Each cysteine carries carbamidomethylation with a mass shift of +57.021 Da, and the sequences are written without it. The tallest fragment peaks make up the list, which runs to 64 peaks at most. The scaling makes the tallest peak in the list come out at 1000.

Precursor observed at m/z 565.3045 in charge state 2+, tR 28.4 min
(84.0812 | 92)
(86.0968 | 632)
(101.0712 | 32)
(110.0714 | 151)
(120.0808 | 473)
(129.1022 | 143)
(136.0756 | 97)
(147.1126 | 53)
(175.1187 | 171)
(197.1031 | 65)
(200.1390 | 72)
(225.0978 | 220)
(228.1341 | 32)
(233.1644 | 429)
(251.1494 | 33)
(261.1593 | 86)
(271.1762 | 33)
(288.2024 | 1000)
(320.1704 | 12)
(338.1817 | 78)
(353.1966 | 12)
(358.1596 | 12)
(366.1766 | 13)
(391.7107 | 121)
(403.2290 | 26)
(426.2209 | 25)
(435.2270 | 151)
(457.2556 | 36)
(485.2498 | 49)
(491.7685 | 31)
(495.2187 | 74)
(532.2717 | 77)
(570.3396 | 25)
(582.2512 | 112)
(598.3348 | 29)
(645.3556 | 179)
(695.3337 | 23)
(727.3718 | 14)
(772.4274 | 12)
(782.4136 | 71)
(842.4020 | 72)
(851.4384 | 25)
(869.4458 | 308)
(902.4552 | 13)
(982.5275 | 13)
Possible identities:
1. FISHLEDIR	very high
Calculated mass: 1128.5928 Da
Error: +1.5 ppm
Cleavages seen: 8 of 8
Labelled peaks: imm(L/I) 86.0968 | imm(H) 110.0714 | imm(F) 120.0808 | y1 175.1187 | internal SH-28 197.1031 | internal SH 225.0978 | a2 233.1644 | internal HL 251.1494 | b2 261.1593 | y2-17 271.1762 | y2 288.2024 | internal ISH-18 320.1704 | internal ISH 338.1817 | internal LED 358.1596 | y6^2 391.7107 | y3 403.2290 | y7-18^2 426.2209 | y7^2 435.2270 | a4 457.2556 | b4 485.2498 | y8^2 491.7685 | internal HLED 495.2187 | y4 532.2717 | a5 570.3396 | b5 598.3348 | y5 645.3556 | b6 727.3718 | y6 782.4136 | b7 842.4020 | y7-18 851.4384 | y7 869.4458 | y8 982.5275

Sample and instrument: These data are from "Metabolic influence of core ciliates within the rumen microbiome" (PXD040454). The specimen is from Capra hircus. Rumen fluid bead-beaten in SDS/DTT lysis buffer, short SDS-PAGE clean-up, in-gel trypsin digestion, C18 ZipTip; nano-LC-MS/MS on Q Exactive HF, label-free quantification (FragPipe/MSFragger, IonQuant). The sample: material: rumen fluid. Proteins were subjected to digestion with trypsin. Source instrument: Q Exactive HF.